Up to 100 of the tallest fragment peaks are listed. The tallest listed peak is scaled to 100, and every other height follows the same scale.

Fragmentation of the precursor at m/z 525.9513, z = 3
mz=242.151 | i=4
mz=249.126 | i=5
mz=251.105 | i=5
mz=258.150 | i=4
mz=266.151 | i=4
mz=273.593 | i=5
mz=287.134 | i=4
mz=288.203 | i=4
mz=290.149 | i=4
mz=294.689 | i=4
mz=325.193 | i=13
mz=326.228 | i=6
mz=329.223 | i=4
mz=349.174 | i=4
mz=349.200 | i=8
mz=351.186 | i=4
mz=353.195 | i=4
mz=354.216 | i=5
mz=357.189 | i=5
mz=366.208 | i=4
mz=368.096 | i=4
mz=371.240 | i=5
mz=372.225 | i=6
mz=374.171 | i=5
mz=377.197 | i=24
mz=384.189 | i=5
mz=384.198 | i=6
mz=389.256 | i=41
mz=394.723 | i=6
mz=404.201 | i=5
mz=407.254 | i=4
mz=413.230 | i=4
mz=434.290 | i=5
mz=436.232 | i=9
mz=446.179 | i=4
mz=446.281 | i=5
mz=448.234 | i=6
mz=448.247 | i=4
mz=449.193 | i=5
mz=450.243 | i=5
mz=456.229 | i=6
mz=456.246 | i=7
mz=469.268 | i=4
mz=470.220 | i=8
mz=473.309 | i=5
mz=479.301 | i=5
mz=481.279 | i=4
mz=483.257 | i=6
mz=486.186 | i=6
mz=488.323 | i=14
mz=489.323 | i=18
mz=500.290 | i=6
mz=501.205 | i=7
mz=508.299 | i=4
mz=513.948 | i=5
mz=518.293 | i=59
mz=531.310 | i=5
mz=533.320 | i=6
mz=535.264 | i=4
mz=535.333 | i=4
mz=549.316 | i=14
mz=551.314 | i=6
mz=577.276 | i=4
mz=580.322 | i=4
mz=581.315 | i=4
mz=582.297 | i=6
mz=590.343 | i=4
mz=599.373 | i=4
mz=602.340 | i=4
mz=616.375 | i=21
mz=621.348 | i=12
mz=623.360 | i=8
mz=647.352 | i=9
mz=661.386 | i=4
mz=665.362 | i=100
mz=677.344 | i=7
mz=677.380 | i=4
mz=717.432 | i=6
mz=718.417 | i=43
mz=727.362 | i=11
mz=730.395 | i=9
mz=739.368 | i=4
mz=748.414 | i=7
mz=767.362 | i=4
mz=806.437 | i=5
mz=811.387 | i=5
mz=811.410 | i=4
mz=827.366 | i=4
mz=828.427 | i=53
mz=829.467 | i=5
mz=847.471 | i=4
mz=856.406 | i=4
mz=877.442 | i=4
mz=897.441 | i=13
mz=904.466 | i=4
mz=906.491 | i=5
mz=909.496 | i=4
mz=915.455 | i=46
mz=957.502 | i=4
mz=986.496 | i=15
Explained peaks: y5 665.362; y4 518.293; y6 828.427; y7 915.455; y3 389.256; y8 986.496; y7-H2O 897.441; y5-H2O 647.352; b7-H2O 730.395; b7 748.414; b8++ 456.246; internal PVQAS 483.257; y4-H2O 500.290; y3-NH3 372.225; internal SY 251.105; y3-H2O 371.240; y6-NH3 811.387; internal QAS 287.134; y2 288.203; b6 661.386; b5 590.343
Rank 1: HKPVQASYFETLR (very strong, 99%)
Modified residues: none | Formula: C72H110N20O20 | Precursor error: +7.3 ppm | Matched intensity: 44% | Backbone bonds with an ion: 7 of 12 | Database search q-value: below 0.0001 | Source protein: Diphosphoinositol polyphosphate phosphohydrolase 1 (NUDT3, O95989) | Protein positions: 132-144 | Precursor neutral mass: 1574.832 Da | Order not fixed by the main ion series: H1-Q5, L12-R13

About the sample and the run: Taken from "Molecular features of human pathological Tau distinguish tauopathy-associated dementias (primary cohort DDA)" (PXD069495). The sample comes from Homo sapiens. Sample details: material: cerebral cortex; clinical group: chronic traumatic encephalopathy; extract: sarkosyl-insoluble fraction. For digestion, trypsin was used. Data acquired on timsTOF Pro.